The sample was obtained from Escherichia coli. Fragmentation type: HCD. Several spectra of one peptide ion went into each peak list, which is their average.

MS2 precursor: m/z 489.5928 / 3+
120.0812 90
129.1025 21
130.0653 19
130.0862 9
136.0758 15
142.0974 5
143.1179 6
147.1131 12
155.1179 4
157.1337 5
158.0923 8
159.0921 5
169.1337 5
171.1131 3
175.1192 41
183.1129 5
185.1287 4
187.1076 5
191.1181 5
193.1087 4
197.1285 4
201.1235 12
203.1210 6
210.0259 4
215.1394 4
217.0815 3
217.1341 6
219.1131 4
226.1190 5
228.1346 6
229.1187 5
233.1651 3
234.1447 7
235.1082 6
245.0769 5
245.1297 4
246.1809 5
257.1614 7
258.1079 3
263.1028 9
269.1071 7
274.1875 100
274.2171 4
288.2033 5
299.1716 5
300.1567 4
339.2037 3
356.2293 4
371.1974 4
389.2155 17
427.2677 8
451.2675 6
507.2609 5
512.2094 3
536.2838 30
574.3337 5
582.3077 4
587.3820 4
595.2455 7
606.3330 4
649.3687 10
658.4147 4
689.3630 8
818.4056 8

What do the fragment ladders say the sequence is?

The neutral mass of the precursor (m/z 489.5928, 3+) is 1465.757 Da.

y series, read from the C-terminus, beginning at water plus a proton (19.018):
y1 175.1192: +156.1014 = R
y2 274.1875: +99.0683 = V
y3 389.2155: +115.0280 = D
y4 536.2838: +147.0683 = F
y5 649.3687: +113.0849 = L/I
Taking the last y ion from MH+ leaves 817.40 = residues not identified by this step

The b ions, taken from the N-terminus, build up from a proton (1.007):
b(n) 356.2293: +355.2220 = residues not identified by this step
b(n) 427.2677: +71.0384 = A
b(n) 574.3337: +147.0660 = F
b(n) 689.3630: +115.0293 = D
b(n) 818.4056: +129.0426 = E

From these steps alone: {355.2220}AFDELFDVR. Leu and Ile weigh the same, so both are written L.

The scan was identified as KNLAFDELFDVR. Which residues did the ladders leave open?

Gap 355.2220 -> KNL (355.222)
Total: 1465.757 Da calculated, 1465.757 Da from the precursor.

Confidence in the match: very high, 99%
Assignments:
- 274.1875: y2
- 120.0812: imm(F)
- 175.1192: y1
- 536.2838: y4
- 389.2155: y3
- 649.3687: y5
- 263.1028: internal FD
- 158.0923: y1-NH3
- 689.3630: b6
- 427.2677: b4
- 818.4056: b7
- 257.1614: y2-NH3
- 228.1346: internal NL
- 235.1082: internal FD-CO
- 245.0769: internal DE
- 574.3337: b5
- 226.1190: b2-NH3
- 299.1716: internal NLA
- 157.1337: internal LA-CO
- 191.1181: internal AF-CO
- 219.1131: internal AF
- 185.1287: internal LA
- 356.2293: b3
- 217.0815: internal DE-CO
- 339.2037: b3-NH3